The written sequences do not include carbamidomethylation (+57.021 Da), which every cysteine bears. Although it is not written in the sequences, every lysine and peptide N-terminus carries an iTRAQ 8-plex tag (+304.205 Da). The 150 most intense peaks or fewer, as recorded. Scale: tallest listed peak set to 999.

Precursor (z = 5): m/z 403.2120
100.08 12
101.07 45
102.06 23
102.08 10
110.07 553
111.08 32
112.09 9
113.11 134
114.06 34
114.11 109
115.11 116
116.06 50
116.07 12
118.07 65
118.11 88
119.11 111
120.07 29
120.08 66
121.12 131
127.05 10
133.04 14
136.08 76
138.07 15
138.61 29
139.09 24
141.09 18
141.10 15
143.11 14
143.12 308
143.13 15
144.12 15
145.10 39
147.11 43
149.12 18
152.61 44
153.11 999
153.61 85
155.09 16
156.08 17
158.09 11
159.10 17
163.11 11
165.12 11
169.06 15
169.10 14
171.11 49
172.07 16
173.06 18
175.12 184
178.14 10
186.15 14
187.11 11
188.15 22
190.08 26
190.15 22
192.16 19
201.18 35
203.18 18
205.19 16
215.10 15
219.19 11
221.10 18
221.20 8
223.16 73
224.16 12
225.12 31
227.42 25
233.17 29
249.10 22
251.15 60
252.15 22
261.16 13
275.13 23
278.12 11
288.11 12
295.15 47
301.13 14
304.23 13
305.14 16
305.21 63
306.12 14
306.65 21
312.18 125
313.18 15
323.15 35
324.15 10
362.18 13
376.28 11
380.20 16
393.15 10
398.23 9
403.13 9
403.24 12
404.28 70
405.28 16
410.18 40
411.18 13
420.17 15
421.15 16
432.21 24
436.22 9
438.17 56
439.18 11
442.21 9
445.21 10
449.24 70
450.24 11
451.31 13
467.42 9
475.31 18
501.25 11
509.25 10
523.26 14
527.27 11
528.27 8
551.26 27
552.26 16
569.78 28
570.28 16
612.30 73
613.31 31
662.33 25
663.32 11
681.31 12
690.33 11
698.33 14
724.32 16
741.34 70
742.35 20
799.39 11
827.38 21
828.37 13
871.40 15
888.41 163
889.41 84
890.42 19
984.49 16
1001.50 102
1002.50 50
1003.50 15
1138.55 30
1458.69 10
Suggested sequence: VAVDGQHLFEYHHR, 0.99
Precursor mass error: -4.7 ppm; Share of listed intensity explained: 46%; Cleavages seen: 10 of 13; Observed mass: 2011.024 Da; Residues the ladder does not order: V1-A2, V3-D4, G5-Q6
Annotation:
101.07	imm. Q
102.06	imm. E
110.07	imm. H
111.08	imm. H M+1
112.09	imm. R-NH3
113.11	reporter ion
114.11	reporter ion
115.11	reporter ion
118.11	reporter ion
119.11	reporter ion
121.12	reporter ion
136.08	imm. Y
158.09	y1-NH3+
175.12	y1+
225.12	y3++
295.15	y2-NH3+
306.65	y4++
312.18	y2+
313.18	y2+ M+1
323.15	internal-GQH
376.28	a1+
432.21	y3-NH3+
438.17	internal-DGQH
439.18	internal-DGQH M+1
449.24	y3+
450.24	y3+ M+1
475.31	b2+
501.25	y7++
569.78	y8++
570.28	y8++ M+1
612.30	y4+
613.31	y4+ M+1
662.33	y10++
724.32	y5-NH3+
741.34	y5+
742.35	y5+ M+1
871.40	y6-NH3+
888.41	y6+
889.41	y6+ M+1
890.42	y6+ M+2
1001.50	y7+
1002.50	y7+ M+1
1003.50	y7+ M+2
1138.55	y8+

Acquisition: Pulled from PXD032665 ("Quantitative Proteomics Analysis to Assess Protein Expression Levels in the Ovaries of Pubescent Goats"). The sample under study is from Capra hircus. Recorded for this sample: strain: Anhui white goat; material: ovary; itraq mix: prepubertal and pubertal ovaries. Proteins were subjected to digestion with trypsin. Run on Q Exactive HF.